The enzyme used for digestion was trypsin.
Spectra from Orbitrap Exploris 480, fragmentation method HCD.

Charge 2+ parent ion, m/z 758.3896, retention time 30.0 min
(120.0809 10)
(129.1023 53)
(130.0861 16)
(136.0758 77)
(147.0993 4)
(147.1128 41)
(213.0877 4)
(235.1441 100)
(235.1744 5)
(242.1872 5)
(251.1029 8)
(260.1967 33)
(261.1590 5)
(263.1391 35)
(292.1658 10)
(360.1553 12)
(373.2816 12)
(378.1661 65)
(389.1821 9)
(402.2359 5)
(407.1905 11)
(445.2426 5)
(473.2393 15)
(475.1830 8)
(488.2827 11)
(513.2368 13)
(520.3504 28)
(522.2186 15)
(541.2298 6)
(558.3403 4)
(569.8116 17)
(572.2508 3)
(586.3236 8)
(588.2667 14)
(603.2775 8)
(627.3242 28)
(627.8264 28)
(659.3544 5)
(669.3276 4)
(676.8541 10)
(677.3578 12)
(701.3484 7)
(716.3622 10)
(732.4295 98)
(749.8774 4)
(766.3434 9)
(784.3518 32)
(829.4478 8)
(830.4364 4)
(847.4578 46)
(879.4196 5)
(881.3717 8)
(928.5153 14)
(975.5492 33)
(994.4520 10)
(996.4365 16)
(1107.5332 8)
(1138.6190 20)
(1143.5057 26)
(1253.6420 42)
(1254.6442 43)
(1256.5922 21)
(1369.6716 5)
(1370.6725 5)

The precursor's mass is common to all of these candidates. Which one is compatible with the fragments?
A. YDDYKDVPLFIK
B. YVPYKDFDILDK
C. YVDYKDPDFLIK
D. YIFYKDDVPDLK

It's C: YVDYKDPDFLIK. b and y ions matched to peaks: 7 for A, 8 for B, 23 for C and 5 for D.

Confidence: 99%
Peaks accounted for: 120.0809 immonium F; 129.1023 y1-H2O; 130.0861 y1-NH3; 136.0758 immonium Y; 147.1128 y1; 213.0877 int(DP); 235.1441 a2; 242.1872 y2-H2O; 260.1967 y2; 261.1590 int(FL); 263.1391 b2; 292.1658 int(YK); 360.1553 b3-H2O; 373.2816 y3; 378.1661 b3; 407.1905 int(DYK); 473.2393 int(PDFL); 475.1830 int(DPDF); 488.2827 y8(2+); 513.2368 a4; 520.3504 y4; 522.2186 int(DYKD); 541.2298 b4; 569.8116 y9(2+); 572.2508 b9(2+); 586.3236 int(PDFLI); 627.3242 y10(2+); 627.8264 y10(2+) isotope; 669.3276 b5; 676.8541 y11(2+); 677.3578 y11(2+) isotope; 732.4295 y6; 749.8774 prec-NH3(2+); 766.3434 b6-H2O; 784.3518 b6; 829.4478 y7-H2O; 830.4364 y7-NH3; 847.4578 y7; 975.5492 y8; 996.4365 b8; 1138.6190 y9; 1143.5057 b9; 1253.6420 y10; 1254.6442 y10 isotope; 1256.5922 b10; 1369.6716 b11; 1370.6725 b11 isotope